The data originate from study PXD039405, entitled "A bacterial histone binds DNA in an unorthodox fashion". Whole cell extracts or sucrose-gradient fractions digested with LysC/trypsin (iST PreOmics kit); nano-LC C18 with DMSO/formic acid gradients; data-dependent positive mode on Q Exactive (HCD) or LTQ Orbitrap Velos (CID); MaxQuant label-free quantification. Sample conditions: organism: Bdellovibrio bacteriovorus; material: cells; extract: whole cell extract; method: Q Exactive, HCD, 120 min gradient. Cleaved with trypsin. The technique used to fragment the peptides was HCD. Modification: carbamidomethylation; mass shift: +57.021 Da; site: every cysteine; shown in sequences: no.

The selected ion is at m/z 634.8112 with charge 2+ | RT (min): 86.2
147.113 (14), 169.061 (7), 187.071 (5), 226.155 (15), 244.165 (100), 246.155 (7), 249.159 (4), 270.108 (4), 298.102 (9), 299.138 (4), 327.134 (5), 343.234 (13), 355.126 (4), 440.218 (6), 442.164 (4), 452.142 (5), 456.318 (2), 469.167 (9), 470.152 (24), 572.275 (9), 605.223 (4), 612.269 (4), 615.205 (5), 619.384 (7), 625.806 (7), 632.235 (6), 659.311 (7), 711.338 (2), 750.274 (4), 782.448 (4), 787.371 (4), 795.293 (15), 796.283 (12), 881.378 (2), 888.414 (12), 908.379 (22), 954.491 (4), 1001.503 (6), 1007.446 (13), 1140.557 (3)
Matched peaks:
147.113: y1
169.061: b2-NH3
187.071: int. GE
226.155: y2-H2O
244.165: y2
298.102: b3-NH3
299.138: int. YY-CO
327.134: int. YY
343.234: y3
355.126: b4-NH3
440.218: int. YYL
456.318: y4
469.167: b5-H2O
470.152: b5-NH3
619.384: y5
625.806: prec-H2O²⁺
632.235: b6-H2O
782.448: y6
795.293: b7-H2O
796.283: b7-NH3
908.379: b8-H2O
954.491: y8
1007.446: b9-H2O
1140.557: y10
Top hit: QGEGDYYLVPK
Assignment confidence: confident
Matched intensity: 79%
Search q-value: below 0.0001
Measured neutral mass: 1267.608 Da